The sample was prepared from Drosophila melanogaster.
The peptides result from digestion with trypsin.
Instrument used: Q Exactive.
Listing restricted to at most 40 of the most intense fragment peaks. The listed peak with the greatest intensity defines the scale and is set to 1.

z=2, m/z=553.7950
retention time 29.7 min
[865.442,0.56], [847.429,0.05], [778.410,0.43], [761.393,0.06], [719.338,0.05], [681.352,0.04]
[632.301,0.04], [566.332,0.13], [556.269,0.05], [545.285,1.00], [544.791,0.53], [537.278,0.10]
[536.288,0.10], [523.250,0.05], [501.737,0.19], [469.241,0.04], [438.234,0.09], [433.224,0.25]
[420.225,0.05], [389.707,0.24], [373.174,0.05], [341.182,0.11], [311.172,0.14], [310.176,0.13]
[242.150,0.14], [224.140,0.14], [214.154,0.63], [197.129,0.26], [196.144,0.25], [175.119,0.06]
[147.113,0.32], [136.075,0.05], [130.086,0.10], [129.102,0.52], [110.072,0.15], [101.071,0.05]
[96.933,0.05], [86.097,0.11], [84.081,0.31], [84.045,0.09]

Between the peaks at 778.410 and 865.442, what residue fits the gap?
A difference of 87.032 is observed; it matches serine (S), residue mass 87.032.

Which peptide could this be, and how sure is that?
QISPDKQYK (prob. 0.99)

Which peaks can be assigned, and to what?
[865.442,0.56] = y7, [847.429,0.05] = y7-H2O, [778.410,0.43] = y6, [761.393,0.06] = ?, [719.338,0.05] = ?, [681.352,0.04] = y5
[632.301,0.04] = PDKQY internal, [566.332,0.13] = y4, [556.269,0.05] = ?, [545.285,1.00] = p-NH3 2+, [544.791,0.53] = p-H2O 2+, [537.278,0.10] = ?
[536.288,0.10] = ?, [523.250,0.05] = b5-H2O, [501.737,0.19] = ?, [469.241,0.04] = PDKQ internal, [438.234,0.09] = y3, [433.224,0.25] = y7 2+
[420.225,0.05] = y3-H2O, [389.707,0.24] = y6 2+, [373.174,0.05] = ?, [341.182,0.11] = y5 2+, [311.172,0.14] = b3-H2O, [310.176,0.13] = y2
[242.150,0.14] = b2, [224.140,0.14] = b2-H2O, [214.154,0.63] = a2, [197.129,0.26] = ?, [196.144,0.25] = ?, [175.119,0.06] = ?
[147.113,0.32] = y1, [136.075,0.05] = imm Y, [130.086,0.10] = y1-NH3, [129.102,0.52] = y1-H2O, [110.072,0.15] = ?, [101.071,0.05] = a1
[96.933,0.05] = ?, [86.097,0.11] = imm L/I, [84.081,0.31] = imm K-NH3, [84.045,0.09] = imm Q-NH3